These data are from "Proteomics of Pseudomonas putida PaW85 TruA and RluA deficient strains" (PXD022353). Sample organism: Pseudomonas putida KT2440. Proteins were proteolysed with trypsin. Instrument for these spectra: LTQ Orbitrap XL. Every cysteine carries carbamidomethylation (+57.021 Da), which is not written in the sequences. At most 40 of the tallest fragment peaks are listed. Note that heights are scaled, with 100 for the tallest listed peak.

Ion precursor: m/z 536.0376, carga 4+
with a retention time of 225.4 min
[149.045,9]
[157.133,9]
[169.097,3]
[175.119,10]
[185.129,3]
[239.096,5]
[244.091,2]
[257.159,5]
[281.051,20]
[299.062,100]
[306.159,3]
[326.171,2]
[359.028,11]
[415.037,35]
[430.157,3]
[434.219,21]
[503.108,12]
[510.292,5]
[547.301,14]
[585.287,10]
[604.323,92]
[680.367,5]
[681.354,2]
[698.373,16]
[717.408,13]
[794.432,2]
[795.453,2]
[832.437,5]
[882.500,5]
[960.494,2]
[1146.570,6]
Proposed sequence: LTDSPAILAIGEQDLGLQMR (prob. 99%)
Molecular formula: C92H157N25O31S; Calculated monoisotopic mass: 2140.1198 Da; Mass error: +0.7 ppm; Intensity explained: 51%; Cleavages seen: 12 of 19; Protein: Chaperone protein HtpG (htpG, Q88FB9); Protein positions: 539-558; Organism: Pseudomonas putida; Residues the ladder does not order: L1-A6, L8-A9, G11-E12
Assigned peaks: 157.13 is AI-CO internal, 169.10 is PA internal, 175.12 is y1, 185.13 is AI internal, 244.09 is QD internal, 306.16 is y2, 430.16 is GEQD internal, 434.22 is y3, 547.30 is y4, 585.29 is b6, 604.32 is y5, 680.37 is b7-H2O, 698.37 is b7, 717.41 is y6, 832.44 is y7, 882.50 is b9, 960.49 is y8, 1146.57 is y10